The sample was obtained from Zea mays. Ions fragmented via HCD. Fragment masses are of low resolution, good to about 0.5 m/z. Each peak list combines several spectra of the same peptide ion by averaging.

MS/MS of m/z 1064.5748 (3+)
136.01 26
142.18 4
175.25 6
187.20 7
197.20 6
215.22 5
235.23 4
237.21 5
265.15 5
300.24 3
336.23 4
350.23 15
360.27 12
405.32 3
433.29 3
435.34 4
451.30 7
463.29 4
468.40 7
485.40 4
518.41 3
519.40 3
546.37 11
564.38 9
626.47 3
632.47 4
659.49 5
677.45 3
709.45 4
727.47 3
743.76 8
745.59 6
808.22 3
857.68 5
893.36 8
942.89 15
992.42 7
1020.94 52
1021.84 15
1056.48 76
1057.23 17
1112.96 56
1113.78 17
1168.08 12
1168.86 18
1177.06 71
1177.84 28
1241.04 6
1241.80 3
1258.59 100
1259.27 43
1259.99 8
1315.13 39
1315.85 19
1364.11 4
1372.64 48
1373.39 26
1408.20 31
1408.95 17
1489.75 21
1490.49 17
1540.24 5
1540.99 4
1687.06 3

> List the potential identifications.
{"ITYADLYQLAGVVAVEVTGGPTVEFIPGRR": "99%"}

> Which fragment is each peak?
136.01 immonium Y, 175.25 y1, 187.20 a2, 197.20 b2-H2O, 215.22 b2, 350.23 a3, 360.27 b3-H2O, 468.40 y4-NH3, 485.40 y4, 546.37 b5-H2O, 564.38 b5, 677.45 b6, 727.47 y6-H2O, 745.59 y6, 808.22 y15++, 857.68 y16++, 893.36 y17++, 942.89 y18++, 1020.94 y20++, 1056.48 y21++, 1112.96 y22++, 1168.08 y23-H2O++ or y23-NH3++, 1177.06 y23++, 1258.59 y24++, 1315.13 y25++, 1372.64 y26++, 1408.20 y27++, 1489.75 y28++

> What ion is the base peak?
The ion y24++ accounts for m/z 1258.59: the last 24 residues (YQLAGVVAVEVTGGPTVEFIPGRR), charge 2+.